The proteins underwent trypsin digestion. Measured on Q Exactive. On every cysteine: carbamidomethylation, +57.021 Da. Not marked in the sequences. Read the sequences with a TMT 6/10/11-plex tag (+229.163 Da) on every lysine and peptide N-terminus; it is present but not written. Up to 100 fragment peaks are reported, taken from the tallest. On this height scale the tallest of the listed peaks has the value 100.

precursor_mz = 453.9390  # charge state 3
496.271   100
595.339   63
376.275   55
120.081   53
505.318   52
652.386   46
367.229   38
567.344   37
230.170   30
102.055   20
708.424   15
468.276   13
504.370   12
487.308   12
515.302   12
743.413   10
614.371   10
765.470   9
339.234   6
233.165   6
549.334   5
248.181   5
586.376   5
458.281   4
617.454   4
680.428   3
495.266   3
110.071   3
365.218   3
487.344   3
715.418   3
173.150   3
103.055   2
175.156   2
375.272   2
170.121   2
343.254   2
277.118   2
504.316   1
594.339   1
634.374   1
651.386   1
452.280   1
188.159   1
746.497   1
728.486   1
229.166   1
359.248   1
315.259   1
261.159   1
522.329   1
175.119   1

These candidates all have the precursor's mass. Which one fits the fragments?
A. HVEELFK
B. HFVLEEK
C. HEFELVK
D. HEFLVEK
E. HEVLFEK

E, which is HEVLFEK. Counting the matched b and y ions gives 4 for A, 3 for B, 3 for C, 4 for D and 8 for E.

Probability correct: 0.99
Fragment annotation: imm(E) at 102.055, imm(H) at 110.071, imm(F) at 120.081, whole tag at 230.170, int. LF-CO at 233.165, int. LF at 261.159, int. FE at 277.118, a1 at 339.234, y1-NH3 at 359.248, b1 at 367.229, y1 at 376.275, a2 at 468.276, y2-H2O at 487.308, b2 at 496.271, y2 at 505.318, a3 at 567.344, b3 at 595.339, y3-H2O at 634.374, y3 at 652.386, a4 at 680.428, b4 at 708.424, y4 at 765.470